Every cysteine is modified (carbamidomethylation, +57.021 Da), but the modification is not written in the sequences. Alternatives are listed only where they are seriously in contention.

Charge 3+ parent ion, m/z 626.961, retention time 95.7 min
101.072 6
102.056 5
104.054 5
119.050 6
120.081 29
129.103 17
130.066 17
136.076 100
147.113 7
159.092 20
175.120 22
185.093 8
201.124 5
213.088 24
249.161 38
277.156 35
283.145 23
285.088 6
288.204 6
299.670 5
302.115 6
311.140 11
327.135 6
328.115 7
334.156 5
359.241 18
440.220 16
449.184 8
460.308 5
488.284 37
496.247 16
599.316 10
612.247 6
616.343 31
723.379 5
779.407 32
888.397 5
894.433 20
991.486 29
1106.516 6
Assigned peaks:
imm Y 136.076
a2 249.161
y4 488.284
b2 277.156
y6 779.407
y5 616.343
imm F 120.081
y8 991.486
internal-DP 213.088
internal-YF-CO 283.145
y1 175.120
imm W 159.092
y7 894.433
y3 359.241
y8^2+ 496.247
b3 440.220
internal-YF 311.140
y5-NH3 599.316
internal-DP-CO 185.093
internal-FWD 449.184
internal-DPD 328.115
internal-WD 302.115
internal-YFWD 612.247
y2 288.204
y9 1106.516
imm Q 101.072
internal-YY 327.135
imm E 102.056
internal-FW 334.156
y5-H2O^2+ 299.670
b6 888.397
Match: LYYFWDPDYQEALR
Match confidence: near certain
PTMs: none
Molecular formula: C91H119N19O25
Cleavages seen: 11 of 13
From protein: DNA dC->dU-editing enzyme APOBEC-3G (APOBEC3G, Q9HC16)
Location: 123-136
Species: Homo sapiens
Neutral mass: 1877.861 Da
Order taken from the database: L1-Y2, F4-W5

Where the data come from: Sample: Homo sapiens. Sample details: material: bladder tissue; method: LC-MS/MS, Q Exactive HF. Peptides were produced with trypsin as the protease. How were the ions fragmented? By HCD.